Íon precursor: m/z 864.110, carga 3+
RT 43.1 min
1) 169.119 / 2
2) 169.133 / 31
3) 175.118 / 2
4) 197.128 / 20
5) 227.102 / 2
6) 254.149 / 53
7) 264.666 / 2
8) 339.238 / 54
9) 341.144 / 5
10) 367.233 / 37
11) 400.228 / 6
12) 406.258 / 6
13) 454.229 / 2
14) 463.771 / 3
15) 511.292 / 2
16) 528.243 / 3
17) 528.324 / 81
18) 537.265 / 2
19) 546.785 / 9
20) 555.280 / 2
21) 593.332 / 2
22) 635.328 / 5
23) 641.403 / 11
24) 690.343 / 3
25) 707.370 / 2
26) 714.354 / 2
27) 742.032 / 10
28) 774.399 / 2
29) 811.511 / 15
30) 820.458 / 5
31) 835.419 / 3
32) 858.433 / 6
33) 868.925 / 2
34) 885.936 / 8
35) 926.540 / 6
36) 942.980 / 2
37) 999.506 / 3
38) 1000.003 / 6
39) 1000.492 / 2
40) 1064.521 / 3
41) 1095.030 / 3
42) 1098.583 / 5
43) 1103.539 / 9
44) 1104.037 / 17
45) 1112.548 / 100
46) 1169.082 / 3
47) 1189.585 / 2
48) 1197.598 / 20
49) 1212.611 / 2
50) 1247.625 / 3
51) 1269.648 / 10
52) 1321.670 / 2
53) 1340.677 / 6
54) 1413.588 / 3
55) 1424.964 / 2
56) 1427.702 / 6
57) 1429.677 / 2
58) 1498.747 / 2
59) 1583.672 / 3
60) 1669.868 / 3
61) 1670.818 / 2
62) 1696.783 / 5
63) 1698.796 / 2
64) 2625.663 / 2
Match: PVGLPENLTNGASAGNGDDGLIPQRK
Assignment confidence: 99%
Modifications: none; Elemental formula: C109H180N34O39; Explained intensity: 88%; Bonds covered: 17 of 25; Residues whose order the peaks leave open: P1-V2, P5-E6, N10-G11, G17-D18, G20-L21, P23-K26
Marked peaks: y22²⁺ at 1112.55; y4 at 528.32; a4 at 339.24; b3 at 254.15; b4 at 367.23; a2 at 169.13; y24²⁺ at 1197.60; b2 at 197.13; y22-NH3²⁺ at 1104.04; y7 at 811.51; y5 at 641.40; y12 at 1269.65; y22-H2O²⁺ at 1103.54; y18²⁺ at 885.94; y8 at 926.54; y14 at 1427.70; y20²⁺+i at 1000.00; y13 at 1340.68; y7²⁺ at 406.26; p-NH3³⁺ at 858.43; y12²⁺ at 635.33; internal PEN at 341.14; y10 at 1098.58; b8 at 820.46; b7-NH3 at 690.34; y20²⁺ at 999.51; y23²⁺ at 1169.08; y17²⁺ at 835.42; y8²⁺ at 463.77; y11 at 1212.61; b7 at 707.37; b6 at 593.33; b14 at 1321.67; y15 at 1498.75; y14²⁺ at 714.35; y4²⁺ at 264.67; internal LPEN at 454.23; y4-NH3 at 511.29; internal PE at 227.10

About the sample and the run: Sample origin: Homo sapiens. How were the ions fragmented? By HCD.